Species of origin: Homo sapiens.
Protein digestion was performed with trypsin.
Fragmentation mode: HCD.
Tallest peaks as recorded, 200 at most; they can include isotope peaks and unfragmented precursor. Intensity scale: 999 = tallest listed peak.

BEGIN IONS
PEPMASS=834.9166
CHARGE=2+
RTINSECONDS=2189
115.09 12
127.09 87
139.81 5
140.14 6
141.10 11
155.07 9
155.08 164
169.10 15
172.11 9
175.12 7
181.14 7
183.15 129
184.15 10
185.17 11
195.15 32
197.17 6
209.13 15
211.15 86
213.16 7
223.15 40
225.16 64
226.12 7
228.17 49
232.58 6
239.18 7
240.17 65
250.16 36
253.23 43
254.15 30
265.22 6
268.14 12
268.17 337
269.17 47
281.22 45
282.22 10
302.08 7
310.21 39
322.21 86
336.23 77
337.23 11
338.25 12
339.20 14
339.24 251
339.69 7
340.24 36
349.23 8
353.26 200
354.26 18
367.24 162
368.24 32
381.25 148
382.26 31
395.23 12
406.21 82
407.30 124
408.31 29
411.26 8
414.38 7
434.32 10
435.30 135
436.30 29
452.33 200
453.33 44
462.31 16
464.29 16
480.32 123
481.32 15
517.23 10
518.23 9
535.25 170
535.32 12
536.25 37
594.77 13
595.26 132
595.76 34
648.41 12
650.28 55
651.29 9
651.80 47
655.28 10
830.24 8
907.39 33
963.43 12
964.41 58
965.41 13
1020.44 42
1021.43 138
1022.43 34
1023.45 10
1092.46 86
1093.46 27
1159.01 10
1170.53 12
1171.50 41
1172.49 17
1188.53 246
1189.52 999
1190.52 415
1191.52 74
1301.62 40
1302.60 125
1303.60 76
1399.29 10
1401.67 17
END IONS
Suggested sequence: GPLVLPAGGGAQ(+0.98)DESGSR
How sure: almost certain, 99%
Calculated mass: 1667.8115 Da
Precursor mass error: +4.3 ppm
Order taken from the database: G1-P2, G10-Q12, S15-S17
Annotated peaks: y(1) (175.12), y(4) (406.21), y(5) (535.25), y(6) (650.28), y(9) (907.39), y(10) (964.41), y(11) (1021.43), y(12) (1092.46), y(13) (1189.52), y(13) 2+ (595.26), y(14) (1302.60), y(14) 2+ (651.80), y(15) (1401.67), b(2) (155.08), b(3) (268.17), b(4) (367.24), b(5) (480.32), b(7) (648.41), y(13)-H2O (1171.50), b(3)-H2O (250.16), b(4)-H2O (349.23), b(5)-H2O (462.31), a(2) (127.09), a(3) (240.17), a(4) (339.24), a(5) (452.33), PA-CO internal (141.10), PA internal (169.10), PL-CO internal (183.15), LV-CO internal (185.17), PL internal (211.15), LV internal (213.16), PAG internal (226.12), PLV internal (310.21), LPAG internal (339.20), VLPA internal (381.25), PL-CO internal isotope (184.15), b(3) isotope (269.17), a(4) isotope (340.24), b(4) isotope (368.24), VLPA internal isotope (382.26), a(5) isotope (453.33), b(5) isotope (481.32), y(5) isotope (536.25), y(13) 2+ isotope (595.76), y(10) isotope (965.41), y(11) isotope (1022.43), y(12) isotope (1093.46), y(13) isotope (1190.52), y(13) 2nd isotope (1191.52), y(14) isotope (1303.60)